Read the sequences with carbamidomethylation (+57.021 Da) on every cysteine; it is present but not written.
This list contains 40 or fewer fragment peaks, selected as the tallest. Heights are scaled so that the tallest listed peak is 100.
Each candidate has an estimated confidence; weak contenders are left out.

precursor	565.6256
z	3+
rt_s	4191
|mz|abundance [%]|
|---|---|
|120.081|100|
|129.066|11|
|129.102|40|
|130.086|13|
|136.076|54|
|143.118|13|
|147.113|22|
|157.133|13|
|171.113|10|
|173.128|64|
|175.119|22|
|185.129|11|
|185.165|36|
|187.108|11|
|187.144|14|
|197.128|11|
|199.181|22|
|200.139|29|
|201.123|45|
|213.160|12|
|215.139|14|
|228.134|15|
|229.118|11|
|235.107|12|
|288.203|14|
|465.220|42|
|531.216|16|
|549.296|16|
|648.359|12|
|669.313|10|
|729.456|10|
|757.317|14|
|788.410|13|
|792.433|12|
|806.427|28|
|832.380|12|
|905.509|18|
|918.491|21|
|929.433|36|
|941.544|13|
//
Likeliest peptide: EAYNAIGAVGTVSDISK
Assignment confidence: highly likely
Mods: none
Molecular formula: C73H119N19O27
Precursor mass error: +1.6 ppm
Bond coverage: 5 of 16
Source protein: Ankyrin repeat protein 1 (GL50803_0041212, A0A644EYT1)
Location: 1600-1616
Taxon: Giardia intestinalis
Matched peaks: {"129.102": "y1-H2O", "130.086": "y1-NH3", "136.076": "imm(Y)", "147.113": "y1", "228.134": "int. GAV", "531.216": "b5-H2O", "549.296": "y5", "648.359": "y6", "788.410": "y8-H2O", "806.427": "y8", "905.509": "y9", "929.433": "b10-NH3"}

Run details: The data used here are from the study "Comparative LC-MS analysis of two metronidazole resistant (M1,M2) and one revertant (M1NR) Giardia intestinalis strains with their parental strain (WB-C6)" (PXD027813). Biological source: Giardia lamblia ATCC 50803. Sample details: material: trophozoite cells; medium: TYI-S-33; strain: WB-C6; genotype: parental, metronidazole sensitive. The peptides come from proteins digested with trypsin. MS/MS on Q Exactive Plus, fragmentation by HCD.